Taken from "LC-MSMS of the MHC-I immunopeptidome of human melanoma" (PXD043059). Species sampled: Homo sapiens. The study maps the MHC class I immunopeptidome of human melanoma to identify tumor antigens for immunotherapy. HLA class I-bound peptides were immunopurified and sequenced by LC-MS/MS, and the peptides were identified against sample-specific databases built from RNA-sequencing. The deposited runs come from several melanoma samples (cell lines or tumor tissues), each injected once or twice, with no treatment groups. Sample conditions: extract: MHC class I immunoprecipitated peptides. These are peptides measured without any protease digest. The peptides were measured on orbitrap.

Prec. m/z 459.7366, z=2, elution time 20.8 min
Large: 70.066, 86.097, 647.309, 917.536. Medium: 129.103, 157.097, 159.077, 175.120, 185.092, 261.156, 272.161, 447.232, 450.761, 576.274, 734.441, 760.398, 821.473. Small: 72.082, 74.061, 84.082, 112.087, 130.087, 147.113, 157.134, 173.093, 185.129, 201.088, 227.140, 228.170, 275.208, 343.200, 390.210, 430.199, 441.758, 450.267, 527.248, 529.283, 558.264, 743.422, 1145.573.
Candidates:
1) SAIAEGGASR 99%
Elemental formula: C36H63N13O15
Explained intensity: 40%
Bonds covered: 6 of 9
Protein: Eukaryotic translation initiation factor 4 gamma 2 (EIF4G2, P78344)
Organism: Homo sapiens
Precursor neutral mass: 917.459 Da
Stretches of unproven order: S1-A2, G7-S9
Interpreted peaks: 175.12 -> y1, 390.21 -> y4, 447.23 -> y5, 576.27 -> y6, 647.31 -> y7, 760.40 -> y8, 159.08 -> b2, 272.16 -> b3, 343.20 -> b4, 558.26 -> y6-H2O, 86.10 -> L/I immonium, 112.09 -> R-NH3 immonium